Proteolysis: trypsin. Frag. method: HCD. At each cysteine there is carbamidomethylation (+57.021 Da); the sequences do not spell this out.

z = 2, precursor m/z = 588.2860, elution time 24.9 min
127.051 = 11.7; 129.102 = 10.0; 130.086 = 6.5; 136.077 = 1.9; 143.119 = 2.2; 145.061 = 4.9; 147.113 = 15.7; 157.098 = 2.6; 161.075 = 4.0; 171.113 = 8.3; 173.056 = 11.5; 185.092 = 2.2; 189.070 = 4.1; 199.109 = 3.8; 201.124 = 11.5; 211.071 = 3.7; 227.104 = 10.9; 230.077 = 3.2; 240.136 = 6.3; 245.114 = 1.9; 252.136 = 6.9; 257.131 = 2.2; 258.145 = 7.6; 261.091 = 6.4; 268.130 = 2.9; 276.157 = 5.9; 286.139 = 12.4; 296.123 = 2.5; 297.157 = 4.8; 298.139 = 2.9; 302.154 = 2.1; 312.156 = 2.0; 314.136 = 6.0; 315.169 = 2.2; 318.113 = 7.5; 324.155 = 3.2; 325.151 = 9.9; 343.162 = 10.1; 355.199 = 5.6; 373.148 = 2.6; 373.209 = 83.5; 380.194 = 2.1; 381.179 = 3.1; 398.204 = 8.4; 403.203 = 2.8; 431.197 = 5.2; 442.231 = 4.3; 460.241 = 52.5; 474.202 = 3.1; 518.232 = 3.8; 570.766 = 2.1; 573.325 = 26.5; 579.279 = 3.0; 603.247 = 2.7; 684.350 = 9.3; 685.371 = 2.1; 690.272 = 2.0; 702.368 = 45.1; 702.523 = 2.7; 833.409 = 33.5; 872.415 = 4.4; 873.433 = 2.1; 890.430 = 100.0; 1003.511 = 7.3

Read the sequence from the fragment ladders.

The precursor m/z of 588.2860 at charge 2+ translates to a neutral mass of 1174.557 Da.

We read the y series from the C-terminus, starting from water plus a proton (19.018):
y1 147.113: +128.095 = K
y2 276.157: +129.044 = E
y3 373.209: +97.052 = P
y4 460.241: +87.032 = S
y5 573.325: +113.084 = L/I
y6 702.368: +129.043 = E
y7 833.409: +131.041 = M
y8 890.430: +57.021 = G
y9 1003.511: +113.081 = L/I
From: last y ion; to: whole peptide (MH+); difference: 172.05 = tentatively D + G, order unknown

b ions read from the N-terminal end; the starting point is a proton (1.007):
b2 173.056: +172.049 = tentatively D + G, order unknown
b3 286.139: +113.083 = L/I
b4 343.162: +57.023 = G
b5 474.202: +131.040 = M
b6 603.247: +129.045 = E

These singly charged ions give only part of the sequence: <gap 172.049>LGMELSPEK. Any L could be I.

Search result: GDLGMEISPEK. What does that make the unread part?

172.049 Da is GD, whose residues add up to 172.048.
Its calculated mass is 1174.554 Da, and the precursor gives 1174.557.

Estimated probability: 99%
Annotation:
  890.43 y8
  373.21 y3
  460.24 y4
  702.37 y6
  833.41 y7
  573.33 y5
  147.11 y1
  286.14 b3
  201.12 int IS
  173.06 b2
  227.10 int PE
  343.16 b4
  129.10 y1-H2O
  325.15 b4-H2O
  171.11 int LG
  258.15 a3
  318.11 int GME
  1003.51 y9
  130.09 y1-NH3
  261.09 int ME
  314.14 int SPE
  276.16 y2
  355.20 y3-H2O
  431.20 int LGME
  145.06 a2
  872.42 y8-H2O
  442.23 y4-H2O
  189.07 int GM
  161.08 int GM-CO
  199.11 int PE-CO
  474.20 b5
  579.28 parent-H2O(2+)
  268.13 b3-H2O
  603.25 b6
  157.10 int SP-CO
  296.12 int SPE-H2O
  315.17 a4
  143.12 int LG-CO
  185.09 int SP
  302.15 int LGM